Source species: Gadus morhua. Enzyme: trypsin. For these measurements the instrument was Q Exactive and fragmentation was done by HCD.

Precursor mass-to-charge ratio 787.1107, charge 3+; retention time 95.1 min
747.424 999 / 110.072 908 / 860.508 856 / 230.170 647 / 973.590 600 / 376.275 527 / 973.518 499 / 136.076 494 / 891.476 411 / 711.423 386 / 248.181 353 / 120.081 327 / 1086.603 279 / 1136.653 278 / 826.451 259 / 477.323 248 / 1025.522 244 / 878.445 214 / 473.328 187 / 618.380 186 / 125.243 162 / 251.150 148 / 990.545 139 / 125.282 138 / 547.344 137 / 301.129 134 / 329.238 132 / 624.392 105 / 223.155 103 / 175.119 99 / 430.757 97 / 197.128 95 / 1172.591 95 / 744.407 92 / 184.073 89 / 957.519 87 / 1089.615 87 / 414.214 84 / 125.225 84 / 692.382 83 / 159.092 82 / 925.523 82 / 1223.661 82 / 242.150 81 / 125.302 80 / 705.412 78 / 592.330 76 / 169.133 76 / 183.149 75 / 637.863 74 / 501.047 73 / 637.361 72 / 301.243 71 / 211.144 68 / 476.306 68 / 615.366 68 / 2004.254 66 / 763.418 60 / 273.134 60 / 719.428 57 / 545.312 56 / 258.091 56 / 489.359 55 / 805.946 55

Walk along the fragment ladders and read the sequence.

Precursor m/z = 787.1107, charge = 3+, neutral mass = 2358.310 Da.

The y-ion series, read from the C-terminus, with a start of 19.018 (water plus a proton):
y1 376.275: +357.257 = K(+229.16)
y2 477.323: +101.048 = T
y3 624.392: +147.069 = F
y4 711.423: +87.031 = S
y5 826.451: +115.028 = D
y6 973.518: +147.067 = F
y7 1086.603: +113.085 = L/I
y8 1223.661: +137.058 = H
From: last y ion; to: whole peptide (MH+); difference: 1135.66 = a gap of unknown composition

Reading from the N-terminal end, the b series starts at a proton (1.007):
b1 329.238: +328.231 = V with the terminal +229.16
b2 476.306: +147.068 = F
b3 547.344: +71.038 = A
b4 618.380: +71.036 = A
b5 747.424: +129.044 = E
b6 860.508: +113.084 = L/I
b7 973.590: +113.082 = L/I
b8 1136.653: +163.063 = Y

The peptide matched here is (+229.16)-VFAAEIIYHLFDSFTK(+229.16); its mass is calculated as 2358.303 Da. The mass differences alone cannot distinguish L from I.

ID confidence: secure, 99%
Peak identities:
imm. H 110.072
imm. F 120.081
imm. Y 136.076
int(HL-CO) 223.155
whole tag 230.170
int(HL) 251.150
int(YH-CO) 273.134
int(YH) 301.129
a1 301.243
b1 329.238
y1 376.275
int(IYH) 414.214
b2 476.306
y2 477.323
b3 547.344
b4 618.380
y3 624.392
b9^2 637.361
b9^2 M+1 637.863
y4 711.423
a5 719.428
b5 747.424
y5 826.451
b6 860.508
y6 973.518
b7 973.590
y7 1086.603
b8 1136.653
y8 1223.661
Probably mixed in: (+229.16)-NFTLADVVVFPC(+57.02)IAYVFR, charge 3, m/z 787.43; its peaks: y1 175.119, b3 592.330, b4 705.412, b6 891.476, b7 990.545, y8 1025.522, b8 1089.615, y9 1172.591